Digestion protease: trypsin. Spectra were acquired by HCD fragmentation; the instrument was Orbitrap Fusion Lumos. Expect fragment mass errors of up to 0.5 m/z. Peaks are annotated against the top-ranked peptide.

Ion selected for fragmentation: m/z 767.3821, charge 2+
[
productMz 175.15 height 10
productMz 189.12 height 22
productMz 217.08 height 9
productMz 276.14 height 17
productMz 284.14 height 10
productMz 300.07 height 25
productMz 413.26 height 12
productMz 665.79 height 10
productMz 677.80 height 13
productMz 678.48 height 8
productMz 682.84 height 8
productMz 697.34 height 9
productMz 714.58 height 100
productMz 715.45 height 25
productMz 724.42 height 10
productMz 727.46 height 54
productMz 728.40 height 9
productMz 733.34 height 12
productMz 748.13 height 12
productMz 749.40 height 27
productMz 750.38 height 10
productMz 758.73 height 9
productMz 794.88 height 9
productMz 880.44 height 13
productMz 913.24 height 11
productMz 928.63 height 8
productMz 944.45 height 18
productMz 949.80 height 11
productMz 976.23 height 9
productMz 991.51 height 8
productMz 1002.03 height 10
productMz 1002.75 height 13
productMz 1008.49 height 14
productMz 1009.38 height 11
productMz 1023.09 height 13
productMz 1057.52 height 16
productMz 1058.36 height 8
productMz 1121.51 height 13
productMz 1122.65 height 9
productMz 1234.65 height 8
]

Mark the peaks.
175.15 = y1, 276.14 = y2, 300.07 = b3, 413.26 = b4, 733.34 = y6, 880.44 = y7, 991.51 = y8-NH3, 1008.49 = y8, 1009.38 = y8 13C, 1121.51 = y9, 1122.65 = y9 13C, 1234.65 = y10

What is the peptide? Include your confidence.
- GEILIQM[Oxidation]NVEDTR 0.99